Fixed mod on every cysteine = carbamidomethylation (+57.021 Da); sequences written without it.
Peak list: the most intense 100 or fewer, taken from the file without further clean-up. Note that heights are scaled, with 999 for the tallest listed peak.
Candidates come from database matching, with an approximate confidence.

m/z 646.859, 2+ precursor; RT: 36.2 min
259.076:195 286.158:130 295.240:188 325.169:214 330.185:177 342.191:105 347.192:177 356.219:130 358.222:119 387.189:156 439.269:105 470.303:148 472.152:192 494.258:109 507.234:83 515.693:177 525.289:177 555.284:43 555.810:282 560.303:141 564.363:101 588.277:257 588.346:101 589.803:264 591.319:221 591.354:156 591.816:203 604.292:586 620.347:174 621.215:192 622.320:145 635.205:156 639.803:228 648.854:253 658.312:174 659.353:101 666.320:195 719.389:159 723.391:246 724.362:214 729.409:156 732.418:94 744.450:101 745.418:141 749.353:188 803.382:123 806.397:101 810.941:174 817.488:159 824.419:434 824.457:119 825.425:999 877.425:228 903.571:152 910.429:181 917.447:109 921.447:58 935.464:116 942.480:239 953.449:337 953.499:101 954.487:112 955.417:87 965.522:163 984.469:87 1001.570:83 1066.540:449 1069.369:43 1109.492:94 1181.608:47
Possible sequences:
* ILLETTGAFEAK | probable
Modified residues: none
Molecular formula: C59H97N13O19
Calculated monoisotopic mass: 1291.7024 Da
Explained intensity: 15%
Bond coverage: 6 of 11
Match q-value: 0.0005
From protein: MoxR, moxR protein (moxR, Q57BW2)
Protein positions: 204-215
Observed mass: 1291.703 Da
Residues the ladder does not order: G7-A8, E10-K12
Assigned peaks:
1066.540: y(10)
824.419: y(8)
953.449: y(9)
347.192: y(3)
622.320: y(6)
935.464: y(9)-H2O
494.258: y(4)
806.397: y(8)-H2O

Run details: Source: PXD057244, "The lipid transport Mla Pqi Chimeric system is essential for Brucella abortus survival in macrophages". This one is from Brucella abortus. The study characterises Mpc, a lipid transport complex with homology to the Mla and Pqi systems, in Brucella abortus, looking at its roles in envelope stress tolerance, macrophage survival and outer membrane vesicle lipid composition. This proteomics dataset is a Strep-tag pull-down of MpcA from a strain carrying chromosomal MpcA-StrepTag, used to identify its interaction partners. The proteins had been digested by trypsin. For these measurements the instrument was timsTOF Pro.